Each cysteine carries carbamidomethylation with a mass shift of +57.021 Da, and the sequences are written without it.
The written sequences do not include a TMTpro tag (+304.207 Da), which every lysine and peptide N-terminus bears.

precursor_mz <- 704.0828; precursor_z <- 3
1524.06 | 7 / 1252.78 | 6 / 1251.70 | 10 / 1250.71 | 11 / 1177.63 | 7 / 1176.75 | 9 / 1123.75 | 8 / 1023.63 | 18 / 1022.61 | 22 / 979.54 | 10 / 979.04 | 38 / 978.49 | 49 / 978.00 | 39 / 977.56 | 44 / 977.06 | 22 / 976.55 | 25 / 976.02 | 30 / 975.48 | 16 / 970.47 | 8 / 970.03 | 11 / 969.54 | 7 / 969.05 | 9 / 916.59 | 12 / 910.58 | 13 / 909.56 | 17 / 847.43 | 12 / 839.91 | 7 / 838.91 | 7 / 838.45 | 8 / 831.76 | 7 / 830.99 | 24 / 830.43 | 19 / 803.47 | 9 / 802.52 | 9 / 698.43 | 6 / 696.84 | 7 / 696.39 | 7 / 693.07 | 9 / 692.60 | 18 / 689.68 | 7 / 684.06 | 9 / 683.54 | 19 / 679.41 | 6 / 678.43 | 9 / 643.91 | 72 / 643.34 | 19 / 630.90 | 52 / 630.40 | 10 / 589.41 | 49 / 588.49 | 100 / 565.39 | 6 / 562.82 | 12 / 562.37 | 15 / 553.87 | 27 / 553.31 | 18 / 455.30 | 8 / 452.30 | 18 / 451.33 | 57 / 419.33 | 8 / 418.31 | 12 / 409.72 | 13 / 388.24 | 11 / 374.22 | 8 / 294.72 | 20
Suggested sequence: LFLCALTANTLHK
Chance of being right: 99%
Elemental formula: C84[13C]14H162N20[15N]4O24S; Calculated mass: 2109.2266 Da; Bond coverage: 11 of 12; Protein: Arginine--tRNA ligase (argS, A0A291QCZ5); Location: 562-574; Order not fixed by the main ion series: T10-L11
Annotated peaks:
mz,ion
451.33,y1 +K
588.49,y2 +H
294.72,y2++
802.52,y4 +TL
916.59,y5 +N
847.43,y12++
418.31,b1 +L
565.39,b2 +F
678.43,b3 +L
838.45,b4 +C
909.56,b5 +A
455.30,b5++
1022.61,b6 +L
1123.75,b7 +T
562.37,b7++
830.43,b12++
683.54,y3-H2O
969.54,y6-H2O
553.31,b7-H2O++
1176.75,b8-H2O
696.39,b10-H2O++
698.43,precursor-H2O+++
452.30,y1 isotope
589.41,y2 isotope
1023.63,b6 isotope
1177.63,b8-H2O isotope

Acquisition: Taxon: Streptomyces formicae. Digested with trypsin. Mass spectrometer Orbitrap Eclipse, fragmentation CID. Low-resolution MS/MS; allow 0.5 m/z on fragment masses.